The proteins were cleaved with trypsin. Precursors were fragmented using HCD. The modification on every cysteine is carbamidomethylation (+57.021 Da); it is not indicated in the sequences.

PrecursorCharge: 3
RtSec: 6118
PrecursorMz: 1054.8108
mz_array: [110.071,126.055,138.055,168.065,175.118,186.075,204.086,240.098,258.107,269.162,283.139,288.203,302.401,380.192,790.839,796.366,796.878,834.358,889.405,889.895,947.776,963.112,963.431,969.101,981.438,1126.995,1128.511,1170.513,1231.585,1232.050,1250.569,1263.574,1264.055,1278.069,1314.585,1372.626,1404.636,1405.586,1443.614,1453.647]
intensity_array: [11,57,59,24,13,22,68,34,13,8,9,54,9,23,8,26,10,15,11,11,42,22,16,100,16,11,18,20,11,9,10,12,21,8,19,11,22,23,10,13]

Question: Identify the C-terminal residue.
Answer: The residue is arginine (R).

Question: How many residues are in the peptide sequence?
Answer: Length: 29 residues.

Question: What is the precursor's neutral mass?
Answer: 3161.411 Da. Working: subtract the proton mass 1.00728 from the m/z, then multiply by 3.

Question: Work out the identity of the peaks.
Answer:
175.118 → y1 +R
288.203 → y2 +L
1128.511 → y9
1314.585 → y11 +GE
1443.614 → y12 +E
790.839 → y13++ +H
834.358 → y14++ +S
1126.995 → y20++
1170.513 → y21++ +S
1263.574 → y23++ +SV
1404.636 → y26++ +PGQ
969.101 → y27+++ +P
258.107 → b2 +[Acetyl]-TN
1250.569 → y11-CH4SO
1372.626 → y26-CH4SO++
240.098 → b2-H2O
283.139 → internal-PGQ
380.192 → internal-PPGQ
110.071 → H immonium
1264.055 → y23++ M+1

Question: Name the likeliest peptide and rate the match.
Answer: {"[Acetyl]-TNPPGQSVSANTVAESHEGEFGCTLM[Oxidation]DLR": "confident, 99%"}